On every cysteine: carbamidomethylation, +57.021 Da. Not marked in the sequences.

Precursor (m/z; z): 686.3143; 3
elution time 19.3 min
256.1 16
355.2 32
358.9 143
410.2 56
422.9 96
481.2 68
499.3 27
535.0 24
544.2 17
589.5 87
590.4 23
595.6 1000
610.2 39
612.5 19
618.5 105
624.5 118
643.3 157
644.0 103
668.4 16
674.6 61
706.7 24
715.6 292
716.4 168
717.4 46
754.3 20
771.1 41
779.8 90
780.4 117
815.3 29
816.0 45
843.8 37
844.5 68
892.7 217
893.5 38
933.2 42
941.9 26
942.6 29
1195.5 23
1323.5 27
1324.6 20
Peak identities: 358.9 is y7^2, 844.5 is y9 +GA, 422.9 is y9^2, 643.3 is y13^2, 715.6 is y15^2 +GS, 779.8 is y16^2 +E, 815.3 is y17^2 +A, 843.8 is y18^2 +G, 892.7 is y19^2 +P, 595.6 is y19^3, 624.5 is y20^3 +S, 499.3 is b6, 941.9 is b21^2, 771.1 is y16-H2O^2, 589.5 is y19-H2O^3, 618.5 is y20-H2O^3, 410.2 is b5-H2O, 481.2 is b6-H2O, 610.2 is b7-H2O, 1195.5 is b13-H2O, 1323.5 is b15-H2O
Rank 1: EGSPGAEGSP(ox)GRDGAP(ox)GAKGDR
Confidence in the match: 0.35
Close rivals: anything else 0.65

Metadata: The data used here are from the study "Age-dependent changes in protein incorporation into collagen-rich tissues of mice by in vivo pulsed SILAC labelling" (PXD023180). The sample was sourced from Mus musculus. The sample: treatment: pulsed SILAC heavy lysine diet. Digestion protease: trypsin. Precursors were fragmented using CID. MS2 resolution: low (0.5 m/z tolerance).